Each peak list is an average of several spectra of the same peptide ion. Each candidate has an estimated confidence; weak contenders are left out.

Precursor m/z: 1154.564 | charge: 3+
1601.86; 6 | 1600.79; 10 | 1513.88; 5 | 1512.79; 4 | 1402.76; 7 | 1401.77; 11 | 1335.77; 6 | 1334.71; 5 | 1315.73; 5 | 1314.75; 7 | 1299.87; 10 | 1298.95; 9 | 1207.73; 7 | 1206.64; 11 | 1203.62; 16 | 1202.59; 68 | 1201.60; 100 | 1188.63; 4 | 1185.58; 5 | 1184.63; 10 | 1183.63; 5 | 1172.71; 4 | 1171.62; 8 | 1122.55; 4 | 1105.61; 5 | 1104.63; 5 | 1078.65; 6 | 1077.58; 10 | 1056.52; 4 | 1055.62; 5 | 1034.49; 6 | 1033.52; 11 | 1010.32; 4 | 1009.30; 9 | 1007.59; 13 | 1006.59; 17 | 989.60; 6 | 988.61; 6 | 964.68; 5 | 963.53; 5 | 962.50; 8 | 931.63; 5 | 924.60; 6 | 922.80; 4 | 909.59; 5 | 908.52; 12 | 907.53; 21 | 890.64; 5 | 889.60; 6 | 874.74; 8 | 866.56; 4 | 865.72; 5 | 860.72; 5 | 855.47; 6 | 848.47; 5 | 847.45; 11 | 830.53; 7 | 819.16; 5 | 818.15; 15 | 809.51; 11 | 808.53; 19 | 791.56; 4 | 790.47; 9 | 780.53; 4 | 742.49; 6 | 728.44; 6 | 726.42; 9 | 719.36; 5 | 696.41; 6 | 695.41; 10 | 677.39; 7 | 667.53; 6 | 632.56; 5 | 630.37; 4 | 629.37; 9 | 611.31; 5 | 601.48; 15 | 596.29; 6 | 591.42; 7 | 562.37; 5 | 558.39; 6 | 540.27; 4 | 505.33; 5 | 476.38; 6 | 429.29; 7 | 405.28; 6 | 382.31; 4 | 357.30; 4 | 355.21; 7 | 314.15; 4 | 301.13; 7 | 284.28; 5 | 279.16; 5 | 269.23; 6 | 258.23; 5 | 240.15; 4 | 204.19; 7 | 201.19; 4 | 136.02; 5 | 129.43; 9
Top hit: ENNHTVIVVAEGAGQ[Deamidated]DLIAQSIPAADQQDASGNK [0.65] or ENNHTVIVVAEGAGQDLIAQ[Deamidated]SIPAADQQDASGNK [0.20] or ENNHTVIVVAEGAGQDLIAQSIPAADQ[Deamidated]QDASGNK [0.10]
Too few site-determining ions to place the modification firmly.
Peak annotations, assuming the first:
405.28	y4+
476.38	y5+
591.42	y6+
596.29	b5+
601.48	y12++
677.39	b6-H2O+
695.41	b6+
719.36	y7+
790.47	b7-H2O+
791.56	b7-H2O+ isotope
808.53	b7+
809.51	b7+ isotope
847.45	y8+
889.60	b8-H2O+
907.53	b8+
908.52	b8+ isotope
931.63	b18++
962.50	y9+
963.53	y9+ isotope
988.61	b9-H2O+
1006.59	b9+
1007.59	b9+ isotope
1033.52	y10+
1034.49	y10+ isotope
1077.58	b10+
1078.65	b10+ isotope
1104.63	y11+
1183.63	y12-H2O+
1188.63	b11-H2O+
1201.60	y12+
1202.59	y12+ isotope
1206.64	b11+
1207.73	b11+ isotope
1314.75	y13+
1315.73	y13+ isotope
1334.71	b13+
1401.77	y14+
1402.76	y14+ isotope
1512.79	y15-NH3+
1600.79	y16+
1601.86	y16+ isotope

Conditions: Material from Zea mays was analysed. Fragmentation method: HCD. Fragments were measured at unit resolution, so match them within 0.5 m/z.